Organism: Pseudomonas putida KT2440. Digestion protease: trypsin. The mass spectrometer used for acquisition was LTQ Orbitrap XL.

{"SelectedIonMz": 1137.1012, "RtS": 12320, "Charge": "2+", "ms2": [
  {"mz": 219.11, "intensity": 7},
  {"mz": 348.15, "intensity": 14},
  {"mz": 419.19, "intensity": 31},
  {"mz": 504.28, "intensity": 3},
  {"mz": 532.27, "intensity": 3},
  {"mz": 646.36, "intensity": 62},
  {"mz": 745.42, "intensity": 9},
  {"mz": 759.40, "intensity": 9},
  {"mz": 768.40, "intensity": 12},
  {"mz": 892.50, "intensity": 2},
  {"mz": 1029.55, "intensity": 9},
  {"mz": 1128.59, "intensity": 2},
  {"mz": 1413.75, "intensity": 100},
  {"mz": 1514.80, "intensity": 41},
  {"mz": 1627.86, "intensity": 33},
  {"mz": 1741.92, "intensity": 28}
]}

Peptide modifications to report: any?
The answer is no.

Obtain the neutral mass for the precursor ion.
2272.188 Da; that is (m/z − 1.00728) times 2.

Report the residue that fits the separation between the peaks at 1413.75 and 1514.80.
Delta = 101.05; match: threonine (T) (residue mass 101.05).

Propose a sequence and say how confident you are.
FAEAINLTPSSLHFVPMSALK - almost certain

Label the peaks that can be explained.
219.11 is b2; 348.15 is b3; 419.19 is b4; 504.28 is a5; 532.27 is b5; 646.36 is y6; 745.42 is y7; 759.40 is b7; 892.50 is y8; 1029.55 is y9; 1128.59 is precursor-NH3++; 1413.75 is y13; 1514.80 is y14; 1627.86 is b15; 1741.92 is y16